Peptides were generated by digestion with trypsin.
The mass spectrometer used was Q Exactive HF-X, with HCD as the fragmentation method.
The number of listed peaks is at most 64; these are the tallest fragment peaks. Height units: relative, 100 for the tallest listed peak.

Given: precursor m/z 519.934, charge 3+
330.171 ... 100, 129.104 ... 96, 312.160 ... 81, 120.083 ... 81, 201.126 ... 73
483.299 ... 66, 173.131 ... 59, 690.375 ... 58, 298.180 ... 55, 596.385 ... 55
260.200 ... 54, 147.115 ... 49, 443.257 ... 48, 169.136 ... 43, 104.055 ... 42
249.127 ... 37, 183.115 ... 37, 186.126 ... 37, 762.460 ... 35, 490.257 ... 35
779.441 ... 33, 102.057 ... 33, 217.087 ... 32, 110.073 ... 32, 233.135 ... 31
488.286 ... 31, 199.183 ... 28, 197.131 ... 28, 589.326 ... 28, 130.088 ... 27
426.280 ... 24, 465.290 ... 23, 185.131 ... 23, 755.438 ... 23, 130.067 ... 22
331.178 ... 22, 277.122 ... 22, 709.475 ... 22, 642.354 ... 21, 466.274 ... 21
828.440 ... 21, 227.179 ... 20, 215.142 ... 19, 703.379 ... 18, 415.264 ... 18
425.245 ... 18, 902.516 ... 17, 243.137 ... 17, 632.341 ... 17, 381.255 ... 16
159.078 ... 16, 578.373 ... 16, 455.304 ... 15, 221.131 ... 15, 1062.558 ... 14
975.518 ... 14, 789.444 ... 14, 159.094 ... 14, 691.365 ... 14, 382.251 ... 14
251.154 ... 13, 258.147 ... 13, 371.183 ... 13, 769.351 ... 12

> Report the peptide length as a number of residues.
A total of 13 residues.

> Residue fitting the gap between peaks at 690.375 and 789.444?
That is a gap of 99.069, so it matches valine (V) (residue mass 99.068).

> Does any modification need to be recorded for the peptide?
Modifications to report: none.

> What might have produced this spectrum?
MNLHSWVTVDDLK
Confidence in the match: high, 99%

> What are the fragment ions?
y1 at 147.115, y2 at 260.200, y4 at 490.257, y5 at 589.326, y6 at 690.375, y7 at 789.444, y8 at 975.518, y9 at 1062.558, b6 at 769.351, y1-H2O at 129.104, y1-NH3 at 130.088, immonium M at 104.055, immonium H at 110.073, immonium W at 159.094